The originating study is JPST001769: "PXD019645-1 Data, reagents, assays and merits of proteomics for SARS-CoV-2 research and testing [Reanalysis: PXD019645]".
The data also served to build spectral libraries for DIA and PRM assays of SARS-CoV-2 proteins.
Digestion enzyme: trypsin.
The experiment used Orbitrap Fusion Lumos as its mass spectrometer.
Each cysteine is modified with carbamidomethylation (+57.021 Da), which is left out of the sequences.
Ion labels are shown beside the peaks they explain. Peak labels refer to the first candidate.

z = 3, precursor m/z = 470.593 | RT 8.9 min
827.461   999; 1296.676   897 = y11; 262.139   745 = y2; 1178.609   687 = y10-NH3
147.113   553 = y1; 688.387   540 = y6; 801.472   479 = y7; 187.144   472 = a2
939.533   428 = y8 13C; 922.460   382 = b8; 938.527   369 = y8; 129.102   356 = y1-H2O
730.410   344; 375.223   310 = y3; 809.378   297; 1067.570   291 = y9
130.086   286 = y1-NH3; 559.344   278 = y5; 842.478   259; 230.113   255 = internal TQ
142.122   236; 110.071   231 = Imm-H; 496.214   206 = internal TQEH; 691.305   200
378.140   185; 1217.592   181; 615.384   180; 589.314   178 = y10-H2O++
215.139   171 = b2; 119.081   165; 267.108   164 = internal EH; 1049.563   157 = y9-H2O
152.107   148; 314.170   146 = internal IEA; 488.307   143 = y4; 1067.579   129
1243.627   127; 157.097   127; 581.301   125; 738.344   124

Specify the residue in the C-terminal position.
Lysine, symbol K.

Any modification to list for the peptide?
No, none.

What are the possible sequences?
#1 LTQEHIEALLDK (almost certain, 99%)

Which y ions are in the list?
y1, y2, y3, y4, y5, y6, y7, y8, y9 and y11.

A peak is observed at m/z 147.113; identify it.
The peak at m/z 147.113 is y1: the last residue (K), charge 1+.

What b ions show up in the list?
b2 and b8.

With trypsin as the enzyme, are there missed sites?
None.